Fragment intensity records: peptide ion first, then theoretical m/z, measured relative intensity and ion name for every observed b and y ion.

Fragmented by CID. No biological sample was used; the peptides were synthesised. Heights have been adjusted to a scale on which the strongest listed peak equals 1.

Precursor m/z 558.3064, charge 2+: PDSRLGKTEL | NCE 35
213.087 <0.03> = b2
362.192 <0.03> = y3
377.714 <0.06> = b7(2+)
428.238 <0.04> = b8(2+)
452.267 <1.00> = y8(2+)
456.220 <0.05> = b4
490.287 <0.02> = y4
492.759 <0.32> = b9(2+)
509.780 <0.03> = y9(2+)
547.309 <0.03> = y5
626.326 <0.02> = b6
660.393 <0.02> = y6
754.421 <0.15> = b7
855.468 <0.03> = b8
903.526 <0.05> = y8
1018.553 <0.01> = y9

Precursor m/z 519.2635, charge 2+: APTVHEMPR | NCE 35
169.097 <0.04> = b2
175.119 <0.03> = y1
253.640 <0.01> = b5(2+)
270.145 <0.09> = b3
272.172 <0.16> = y2
335.160 <0.33> = y5(2+)
369.213 <0.11> = b4
384.695 <0.18> = y6(2+)
403.212 <0.27> = y3
432.208 <0.05> = b8(2+)
435.219 <0.45> = y7(2+)
483.745 <0.76> = y8(2+)
506.272 <0.17> = b5
532.255 <0.37> = y4
635.315 <0.14> = b6
669.314 <1.00> = y5
766.355 <0.14> = b7
768.382 <0.29> = y6
863.408 <0.03> = b8
869.430 <0.29> = y7

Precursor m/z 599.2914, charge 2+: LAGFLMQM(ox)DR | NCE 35
175.119 <0.03> = y1
185.128 <0.05> = b2
242.150 <0.10> = b3
290.146 <0.05> = y2
348.644 <0.02> = y5(2+)
389.218 <0.21> = b4
405.186 <0.13> = y6(2+)
437.181 <0.17> = y3
478.720 <0.09> = y7(2+)
502.302 <0.25> = b5
507.231 <0.56> = y8(2+)
542.749 <0.16> = y9(2+)
565.240 <0.50> = y4
633.343 <0.18> = b6
696.280 <1.00> = y5
761.401 <0.06> = b7
809.364 <0.75> = y6
908.437 <0.04> = b8
956.433 <0.07> = y7
1013.454 <0.33> = y8
1023.464 <0.09> = b9
1084.491 <0.03> = y9

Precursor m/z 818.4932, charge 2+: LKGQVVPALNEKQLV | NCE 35
242.186 <0.01> = b2
299.208 <0.02> = b3
427.266 <0.02> = b4
457.769 <0.01> = y8(2+)
487.324 <0.04> = y4
526.335 <0.06> = b5
605.364 <0.02> = y11(2+)
616.366 <0.04> = y5
625.403 <0.48> = b6
639.382 <0.05> = b12(2+)
669.393 <0.02> = y12(2+)
697.904 <0.02> = y13(2+)
703.412 <0.30> = b13(2+)
722.456 <0.02> = b7
730.409 <0.08> = y6
759.954 <1.00> = b14(2+)
761.951 <0.06> = y14(2+)
793.493 <0.03> = b8
843.493 <0.03> = y7
906.577 <0.08> = b9
914.531 <0.02> = y8
1011.583 <0.68> = y9
1020.620 <0.03> = b10
1110.652 <0.13> = y10
1149.663 <0.06> = b11
1209.720 <0.03> = y11
1277.758 <0.07> = b12
1394.800 <0.08> = y13

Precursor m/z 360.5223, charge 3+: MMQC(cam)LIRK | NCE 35
147.113 <0.01> = y1
263.088 <0.04> = b2
303.214 <0.01> = y2
345.210 <0.44> = y5(2+)
409.239 <0.24> = y6(2+)
416.298 <0.03> = y3
467.227 <0.01> = b7(2+)
474.760 <1.00> = y7(2+)

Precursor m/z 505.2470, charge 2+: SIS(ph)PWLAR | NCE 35
175.119 <0.08> = y1
201.123 <0.31> = b2
246.156 <0.20> = y2
321.690 <0.07> = y5(2+)
359.240 <0.12> = y3
368.122 <0.44> = b3
405.189 <0.14> = y6(2+)
461.731 <0.11> = y7(2+)
465.174 <0.03> = b4
545.319 <0.08> = y4
642.372 <0.75> = y5
651.254 <0.05> = b5
764.338 <0.06> = b6
809.371 <1.00> = y6
835.375 <0.03> = b7

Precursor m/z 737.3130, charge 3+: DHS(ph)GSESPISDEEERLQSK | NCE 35
234.145 <0.03> = y2
253.093 <0.16> = b2
316.198 <0.03> = y5(2+)
380.719 <0.03> = y6(2+)
420.091 <0.02> = b3
445.241 <0.03> = y7(2+)
475.287 <0.02> = y4
477.113 <0.02> = b4
509.762 <0.17> = y8(2+)
567.275 <0.02> = y9(2+)
610.791 <0.07> = y10(2+)
631.389 <0.05> = y5
661.233 <0.02> = b12(2+)
667.333 <0.07> = y11(2+)
693.188 <0.69> = b6
715.860 <0.21> = y12(2+)
725.754 <1.00> = b13(2+)
759.376 <0.14> = y13(2+)
760.431 <0.19> = y6
780.220 <0.03> = b7
823.897 <0.09> = y14(2+)
867.413 <0.12> = y15(2+)
868.326 <0.05> = b15(2+)
889.474 <0.02> = y7
895.924 <0.64> = y16(2+)
924.868 <0.02> = b16(2+)
979.423 <0.38> = y17(2+)
988.897 <0.02> = b17(2+)
990.356 <0.02> = b9
1018.516 <0.03> = y8
1032.413 <0.03> = b18(2+)
1192.415 <0.02> = b11
1220.575 <0.03> = y10

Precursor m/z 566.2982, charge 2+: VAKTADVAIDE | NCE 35
263.087 <0.55> = y2
299.208 <0.03> = b3
376.171 <0.11> = y3
378.716 <0.04> = b8(2+)
400.255 <0.02> = b4
435.258 <0.08> = b9(2+)
447.209 <0.33> = y4
471.293 <0.10> = b5
492.772 <0.38> = b10(2+)
516.764 <0.04> = y10(2+)
546.277 <0.08> = y5
586.320 <0.09> = b6
661.304 <0.07> = y6
685.388 <0.54> = b7
732.341 <0.01> = y7
756.425 <0.32> = b8
833.389 <0.07> = y8
869.509 <1.00> = b9
961.484 <0.09> = y9
984.536 <0.18> = b10
1032.521 <0.01> = y10